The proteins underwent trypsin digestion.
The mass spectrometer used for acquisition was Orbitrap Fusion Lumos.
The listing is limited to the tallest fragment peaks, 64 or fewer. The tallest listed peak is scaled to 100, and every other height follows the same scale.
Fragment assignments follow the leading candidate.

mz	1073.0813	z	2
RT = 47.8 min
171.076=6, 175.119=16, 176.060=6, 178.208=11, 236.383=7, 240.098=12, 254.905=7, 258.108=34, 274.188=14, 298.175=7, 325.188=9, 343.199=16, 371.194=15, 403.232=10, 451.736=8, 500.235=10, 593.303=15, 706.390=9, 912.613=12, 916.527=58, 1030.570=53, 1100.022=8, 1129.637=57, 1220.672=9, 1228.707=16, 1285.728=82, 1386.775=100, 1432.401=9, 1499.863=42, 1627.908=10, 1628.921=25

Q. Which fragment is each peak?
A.
  1386.775 y12
  1285.728 y11
  916.527 y7
  1129.637 y9
  1030.570 y8
  1499.863 y13
  258.108 b3-H2O
  343.199 QLT internal
  1228.707 y10
  175.119 y1
  371.194 b4-H2O
  593.303 y4
  274.188 y2
  500.235 b5-H2O
  1627.908 y14
  403.232 y3
  325.188 NPL internal
  706.390 y5
  171.076 b2-H2O

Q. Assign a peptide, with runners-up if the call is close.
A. TSSLEQLTGVVNPLIW[Trp->Kynurenin]EVR
Certainty: 90%

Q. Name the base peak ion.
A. m/z 1386.775 = y12; the last 12 residues (TGVVNPLIWEVR), charge 1+.